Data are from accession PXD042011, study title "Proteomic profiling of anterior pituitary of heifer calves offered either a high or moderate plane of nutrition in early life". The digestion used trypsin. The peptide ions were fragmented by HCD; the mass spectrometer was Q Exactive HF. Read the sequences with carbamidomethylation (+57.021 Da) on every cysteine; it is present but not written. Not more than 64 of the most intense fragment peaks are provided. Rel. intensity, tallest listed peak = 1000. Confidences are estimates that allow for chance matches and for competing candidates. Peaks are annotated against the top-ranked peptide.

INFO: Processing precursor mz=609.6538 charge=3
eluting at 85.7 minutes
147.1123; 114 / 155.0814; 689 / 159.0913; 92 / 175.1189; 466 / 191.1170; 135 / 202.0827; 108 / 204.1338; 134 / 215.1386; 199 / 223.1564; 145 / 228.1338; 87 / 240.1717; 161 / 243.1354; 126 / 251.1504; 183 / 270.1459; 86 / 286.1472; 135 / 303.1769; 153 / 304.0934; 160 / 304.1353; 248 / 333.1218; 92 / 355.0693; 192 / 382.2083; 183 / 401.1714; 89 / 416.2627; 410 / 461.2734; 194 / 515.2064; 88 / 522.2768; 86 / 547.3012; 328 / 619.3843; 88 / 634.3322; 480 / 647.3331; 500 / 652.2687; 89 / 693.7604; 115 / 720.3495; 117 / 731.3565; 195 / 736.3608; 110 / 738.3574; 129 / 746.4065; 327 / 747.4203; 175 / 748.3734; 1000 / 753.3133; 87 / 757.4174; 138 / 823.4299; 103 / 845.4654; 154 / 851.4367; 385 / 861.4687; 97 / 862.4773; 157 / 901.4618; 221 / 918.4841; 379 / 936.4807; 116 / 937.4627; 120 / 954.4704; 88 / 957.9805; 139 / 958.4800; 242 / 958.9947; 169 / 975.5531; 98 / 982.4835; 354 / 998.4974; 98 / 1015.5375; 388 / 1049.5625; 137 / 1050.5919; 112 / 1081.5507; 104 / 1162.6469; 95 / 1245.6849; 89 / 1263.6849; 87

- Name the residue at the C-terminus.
  K, that is, lysine.

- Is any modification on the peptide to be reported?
  No.

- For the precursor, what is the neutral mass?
  It is 1825.940 Da, since (m/z − 1.00728) × 3 gives that value.

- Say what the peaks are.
  147.1123 is y1 | 204.1338 is y2 | 461.2734 is y5 | 647.3331 is y7 | 720.3495 is b6-18 | 738.3574 is b6 | 746.4065 is y8 | 845.4654 is y9 | 851.4367 is b7 | 982.4835 is b8 | 1081.5507 is b9

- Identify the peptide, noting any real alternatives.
  RGFEFTLMVVGESGLGK
Assignment confidence: very high, 99%